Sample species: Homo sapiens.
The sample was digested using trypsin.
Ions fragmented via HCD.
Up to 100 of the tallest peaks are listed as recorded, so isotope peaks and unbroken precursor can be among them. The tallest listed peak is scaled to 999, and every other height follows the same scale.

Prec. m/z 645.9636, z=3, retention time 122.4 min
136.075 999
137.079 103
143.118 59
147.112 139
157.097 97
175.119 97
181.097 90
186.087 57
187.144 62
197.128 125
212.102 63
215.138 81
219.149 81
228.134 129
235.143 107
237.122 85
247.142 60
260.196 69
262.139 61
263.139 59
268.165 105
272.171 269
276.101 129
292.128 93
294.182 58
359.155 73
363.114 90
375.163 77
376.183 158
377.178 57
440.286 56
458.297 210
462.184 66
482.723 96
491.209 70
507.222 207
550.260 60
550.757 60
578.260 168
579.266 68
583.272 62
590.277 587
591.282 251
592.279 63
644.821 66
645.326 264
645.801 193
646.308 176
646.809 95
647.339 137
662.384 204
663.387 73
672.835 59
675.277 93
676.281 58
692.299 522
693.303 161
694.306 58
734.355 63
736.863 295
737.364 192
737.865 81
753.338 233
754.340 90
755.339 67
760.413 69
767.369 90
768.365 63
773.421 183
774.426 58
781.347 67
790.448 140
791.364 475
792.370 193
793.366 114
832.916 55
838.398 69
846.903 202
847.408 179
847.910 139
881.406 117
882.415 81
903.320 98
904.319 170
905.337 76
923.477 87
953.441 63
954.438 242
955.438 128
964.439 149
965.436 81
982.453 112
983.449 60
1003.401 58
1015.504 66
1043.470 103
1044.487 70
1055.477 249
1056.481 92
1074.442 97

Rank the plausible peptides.
* KC[+57.0215]MAVYQTYVNAMNDK | very strong

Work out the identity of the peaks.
[(136.08, "Y immonium"), (590.28, "b5"), (692.30, "y6"), (791.36, "y7"), (591.28, "b5 M+1"), (1055.48, "y9"), (954.44, "y8"), (753.34, "b6"), (507.22, "y4"), (792.37, "y7 M+1"), (578.26, "y5"), (693.30, "y6 M+1"), (376.18, "y3"), (964.44, "b8-H2O"), (147.11, "y1"), (955.44, "y8 M+1"), (881.41, "b7"), (793.37, "y7 M+2"), (982.45, "b8"), (235.14, "int. VY-CO"), (137.08, "Y immonium M+1"), (482.72, "b8-H2O 2+"), (292.13, "int. YQ"), (675.28, "y6-NH3"), (1056.48, "y9 M+1"), (363.11, "int. C[+57.0215]MA"), (754.34, "b6 M+1"), (965.44, "b8-H2O M+1"), (882.42, "b7 M+1"), (359.16, "y3-NH3"), (491.21, "b4"), (579.27, "y5 M+1"), (755.34, "b6 M+2"), (462.18, "int. C[+57.0215]MAV"), (583.27, "y10-H2O 2+"), (262.14, "y2"), (983.45, "b8 M+1"), (263.14, "int. VY"), (694.31, "y6 M+2"), (676.28, "y6-NH3 M+1"), (186.09, "int. NA"), (377.18, "b6 2+")]

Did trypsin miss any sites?
Uncut after K1; total 1.

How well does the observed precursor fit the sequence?
Taking 645.9636 as the calculated m/z, the error equals 0.0 ppm.